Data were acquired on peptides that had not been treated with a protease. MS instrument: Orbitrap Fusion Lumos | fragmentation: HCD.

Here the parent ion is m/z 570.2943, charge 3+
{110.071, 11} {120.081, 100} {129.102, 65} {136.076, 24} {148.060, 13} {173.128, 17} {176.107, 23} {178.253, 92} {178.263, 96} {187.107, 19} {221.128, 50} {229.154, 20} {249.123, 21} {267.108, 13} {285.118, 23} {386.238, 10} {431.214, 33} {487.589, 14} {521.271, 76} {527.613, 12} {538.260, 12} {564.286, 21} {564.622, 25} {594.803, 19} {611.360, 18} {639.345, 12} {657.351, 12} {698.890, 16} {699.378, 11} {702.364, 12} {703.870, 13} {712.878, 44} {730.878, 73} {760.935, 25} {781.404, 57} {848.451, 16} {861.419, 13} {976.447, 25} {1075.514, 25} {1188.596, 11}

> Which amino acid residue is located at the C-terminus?
Glutamate, E.

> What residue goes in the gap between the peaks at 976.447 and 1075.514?
The residue mass of valine (V) is 99.068, which matches the gap of 99.067.

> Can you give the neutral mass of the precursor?
1707.861 Da, i.e. (m/z − 1.00728) × 3.

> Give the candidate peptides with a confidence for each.
1) FTGSKLVDYARSVHE (confidence 99%)

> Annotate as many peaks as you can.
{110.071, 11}[Imm-H] {120.081, 100}[Imm-F] {129.102, 65}[?] {136.076, 24}[Imm-Y] {148.060, 13}[y1] {173.128, 17}[?] {176.107, 23}[?] {178.253, 92}[?] {178.263, 96}[?] {187.107, 19}[internal SV] {221.128, 50}[a2] {229.154, 20}[?] {249.123, 21}[b2] {267.108, 13}[y2-H2O] {285.118, 23}[y2] {386.238, 10}[internal GSKL] {431.214, 33}[y7^2+] {487.589, 14}[y13^3+] {521.271, 76}[b5] {527.613, 12}[?] {538.260, 12}[y9^2+] {564.286, 21}[parent-H2O^3+] {564.622, 25}[parent-NH3^3+] {594.803, 19}[y10^2+] {611.360, 18}[?] {639.345, 12}[?] {657.351, 12}[?] {698.890, 16}[?] {699.378, 11}[?] {702.364, 12}[y12^2+] {703.870, 13}[b13-H2O^2+] {712.878, 44}[b13^2+] {730.878, 73}[y13^2+] {760.935, 25}[?] {781.404, 57}[b14^2+] {848.451, 16}[b8] {861.419, 13}[y7] {976.447, 25}[y8] {1075.514, 25}[y9] {1188.596, 11}[y10]